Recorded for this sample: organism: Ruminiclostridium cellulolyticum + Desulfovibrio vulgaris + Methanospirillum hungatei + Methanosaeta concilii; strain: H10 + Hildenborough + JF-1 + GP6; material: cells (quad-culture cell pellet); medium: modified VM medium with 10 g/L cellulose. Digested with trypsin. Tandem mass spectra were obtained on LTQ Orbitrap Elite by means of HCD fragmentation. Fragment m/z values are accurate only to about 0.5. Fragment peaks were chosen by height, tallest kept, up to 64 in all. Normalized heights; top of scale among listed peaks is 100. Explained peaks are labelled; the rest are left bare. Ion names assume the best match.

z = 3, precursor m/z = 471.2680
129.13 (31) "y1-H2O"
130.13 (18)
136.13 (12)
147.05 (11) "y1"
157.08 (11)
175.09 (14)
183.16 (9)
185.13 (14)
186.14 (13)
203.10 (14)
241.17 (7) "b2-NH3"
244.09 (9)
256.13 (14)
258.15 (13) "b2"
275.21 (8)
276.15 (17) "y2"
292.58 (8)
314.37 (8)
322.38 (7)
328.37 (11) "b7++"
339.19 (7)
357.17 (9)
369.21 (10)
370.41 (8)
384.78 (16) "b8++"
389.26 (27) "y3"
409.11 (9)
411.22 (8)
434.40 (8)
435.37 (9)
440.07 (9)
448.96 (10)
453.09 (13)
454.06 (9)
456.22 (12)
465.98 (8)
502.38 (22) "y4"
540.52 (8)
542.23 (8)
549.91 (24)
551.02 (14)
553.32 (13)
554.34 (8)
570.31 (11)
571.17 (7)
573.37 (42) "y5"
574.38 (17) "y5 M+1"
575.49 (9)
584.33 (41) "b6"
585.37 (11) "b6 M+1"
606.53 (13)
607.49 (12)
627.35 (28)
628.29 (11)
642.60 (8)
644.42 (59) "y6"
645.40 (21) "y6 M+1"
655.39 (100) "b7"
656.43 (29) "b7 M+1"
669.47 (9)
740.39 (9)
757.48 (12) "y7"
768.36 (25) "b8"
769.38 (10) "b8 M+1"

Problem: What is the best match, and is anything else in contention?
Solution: TRPDGGALAAILEK 99%